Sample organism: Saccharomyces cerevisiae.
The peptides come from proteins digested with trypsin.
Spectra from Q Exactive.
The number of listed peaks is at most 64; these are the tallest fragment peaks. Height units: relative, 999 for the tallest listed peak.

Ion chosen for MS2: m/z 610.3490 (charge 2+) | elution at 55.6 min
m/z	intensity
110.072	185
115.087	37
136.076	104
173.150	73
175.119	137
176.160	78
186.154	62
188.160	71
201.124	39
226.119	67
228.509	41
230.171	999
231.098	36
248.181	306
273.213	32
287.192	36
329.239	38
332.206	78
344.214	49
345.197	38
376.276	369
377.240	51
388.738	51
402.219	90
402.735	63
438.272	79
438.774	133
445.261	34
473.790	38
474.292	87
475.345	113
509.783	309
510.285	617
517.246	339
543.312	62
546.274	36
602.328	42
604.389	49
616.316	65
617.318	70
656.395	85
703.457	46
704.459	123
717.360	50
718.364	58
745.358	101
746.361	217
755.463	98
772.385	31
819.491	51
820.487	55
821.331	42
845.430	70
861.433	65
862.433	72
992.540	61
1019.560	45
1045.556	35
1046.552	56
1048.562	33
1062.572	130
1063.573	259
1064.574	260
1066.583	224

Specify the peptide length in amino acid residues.
Residues: 7.

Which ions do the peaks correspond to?
376.276 (y1), 475.345 (y2), 604.389 (y3), 703.457 (y4), 287.192 (b1), 402.219 (b2), 517.246 (b3), 616.316 (b4), 745.358 (b5), 717.360 (a5), 230.171 (whole tag)

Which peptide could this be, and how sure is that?
(+229.16)-GDDVEVK(+229.16), 99%

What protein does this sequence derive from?
Mannose-1-phosphate guanyltransferase (PSA1, P41940), residues 328 to 334.